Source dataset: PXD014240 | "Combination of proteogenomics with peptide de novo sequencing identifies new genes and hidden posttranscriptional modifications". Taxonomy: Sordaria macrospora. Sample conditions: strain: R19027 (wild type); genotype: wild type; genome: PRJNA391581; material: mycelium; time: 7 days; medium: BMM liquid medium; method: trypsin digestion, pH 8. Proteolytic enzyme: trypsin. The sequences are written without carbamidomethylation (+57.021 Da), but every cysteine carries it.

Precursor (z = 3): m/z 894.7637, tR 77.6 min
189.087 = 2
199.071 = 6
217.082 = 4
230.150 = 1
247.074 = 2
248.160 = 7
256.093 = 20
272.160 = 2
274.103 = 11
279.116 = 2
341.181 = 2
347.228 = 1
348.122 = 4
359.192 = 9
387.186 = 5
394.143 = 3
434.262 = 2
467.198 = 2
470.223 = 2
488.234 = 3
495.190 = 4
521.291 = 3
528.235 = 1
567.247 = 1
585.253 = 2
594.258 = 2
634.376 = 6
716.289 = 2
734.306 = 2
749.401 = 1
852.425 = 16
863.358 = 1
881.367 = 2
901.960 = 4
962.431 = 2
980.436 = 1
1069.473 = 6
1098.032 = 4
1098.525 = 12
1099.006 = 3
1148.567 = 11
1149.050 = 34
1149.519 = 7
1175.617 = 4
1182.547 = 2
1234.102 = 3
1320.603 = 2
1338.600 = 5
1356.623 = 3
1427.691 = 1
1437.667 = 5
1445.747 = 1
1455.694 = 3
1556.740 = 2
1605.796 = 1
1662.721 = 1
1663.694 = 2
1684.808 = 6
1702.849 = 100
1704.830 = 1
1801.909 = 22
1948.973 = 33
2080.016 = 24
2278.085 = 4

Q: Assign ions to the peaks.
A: 248.160 y2, 347.228 y3, 434.262 y4, 521.291 y5, 634.376 y6, 749.401 y7, 1175.617 y11, 1445.747 y14, 1605.796 y15, 1702.849 y16, 1801.909 y17, 1948.973 y18, 2080.016 y19, 1098.032 y20++, 217.082 b2, 274.103 b3, 387.186 b4, 488.234 b5, 734.306 b7, 881.367 b8, 980.436 b9, 230.150 y2-H2O, 2278.085 y21-H2O, 199.071 b2-H2O, 256.093 b3-H2O, 470.223 b5-H2O, 585.253 b6-H2O, 716.289 b7-H2O, 863.358 b8-H2O, 962.431 b9-H2O, 189.087 a2, 359.192 a4, 247.074 int. DM, 272.160 int. TGI, 279.116 int. MF, 348.122 int. TDM, 394.143 int. DMF, 495.190 int. TDMF, 528.235 int. PCGGR

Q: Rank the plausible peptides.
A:
1. DTGITDMFVPCGGRPESIDLSSVTK	0.99

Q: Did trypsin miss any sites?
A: Missed sites: 0.

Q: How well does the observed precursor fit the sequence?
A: The m/z calculates to 894.7632, so the error is +0.6 ppm.

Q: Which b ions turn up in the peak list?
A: b2, b3, b4, b5, b7, b8 and b9.